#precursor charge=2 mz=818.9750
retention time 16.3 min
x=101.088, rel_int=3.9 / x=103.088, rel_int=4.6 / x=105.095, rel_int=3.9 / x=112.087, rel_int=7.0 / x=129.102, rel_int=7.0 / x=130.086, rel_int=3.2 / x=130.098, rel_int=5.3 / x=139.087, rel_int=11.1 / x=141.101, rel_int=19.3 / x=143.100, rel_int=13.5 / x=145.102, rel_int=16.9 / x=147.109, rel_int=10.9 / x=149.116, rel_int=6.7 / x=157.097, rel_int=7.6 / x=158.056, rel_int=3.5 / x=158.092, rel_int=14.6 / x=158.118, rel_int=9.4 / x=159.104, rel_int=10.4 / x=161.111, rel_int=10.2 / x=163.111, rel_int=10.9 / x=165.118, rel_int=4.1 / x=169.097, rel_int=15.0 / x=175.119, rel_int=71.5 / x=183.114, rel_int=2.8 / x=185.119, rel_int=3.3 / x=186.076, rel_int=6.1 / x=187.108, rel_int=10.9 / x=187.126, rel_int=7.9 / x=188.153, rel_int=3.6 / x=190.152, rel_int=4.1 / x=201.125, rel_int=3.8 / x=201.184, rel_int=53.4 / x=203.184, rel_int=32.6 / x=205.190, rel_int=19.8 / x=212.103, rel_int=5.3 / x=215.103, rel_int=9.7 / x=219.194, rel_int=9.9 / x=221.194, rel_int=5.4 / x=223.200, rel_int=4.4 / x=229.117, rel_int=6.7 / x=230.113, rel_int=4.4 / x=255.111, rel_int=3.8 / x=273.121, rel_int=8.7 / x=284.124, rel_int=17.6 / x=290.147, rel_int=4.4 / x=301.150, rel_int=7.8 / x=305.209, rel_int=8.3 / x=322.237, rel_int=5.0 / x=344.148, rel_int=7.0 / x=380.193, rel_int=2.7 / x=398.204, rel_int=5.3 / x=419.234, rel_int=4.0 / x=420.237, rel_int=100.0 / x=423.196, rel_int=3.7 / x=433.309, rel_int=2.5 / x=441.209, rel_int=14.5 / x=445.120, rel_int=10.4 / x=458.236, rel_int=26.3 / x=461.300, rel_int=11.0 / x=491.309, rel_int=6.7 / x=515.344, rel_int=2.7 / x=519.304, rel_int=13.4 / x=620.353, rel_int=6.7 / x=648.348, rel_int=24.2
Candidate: [iTRAQ8plex]-DVEVK[iTRAQ8plex]PADR [99%]
Modifications: an iTRAQ 8-plex tag on the N-terminus and an iTRAQ 8-plex tag on K5
Elemental formula: C57[13C]14H121N19[15N]2O22
Backbone bonds with an ion: 6 of 8
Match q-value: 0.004
Residues whose order the peaks leave open: V4-K5, P6-A7
Fragment annotation:
  112.087 imm(R-NH3)
  158.092 y1-NH3
  175.119 y1
  273.121 y2-NH3
  284.124 PAD internal
  290.147 y2
  305.209 tag ion
  344.148 y3-NH3
  420.237 b1
  441.209 y4-NH3
  458.236 y4
  491.309 a2
  519.304 b2
  620.353 a3
  648.348 b3

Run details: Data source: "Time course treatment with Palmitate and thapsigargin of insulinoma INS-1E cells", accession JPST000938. Species of origin: Rattus rattus. Protease for the digest: trypsin. MS2 spectra: HCD, acquired on LTQ Orbitrap Velos.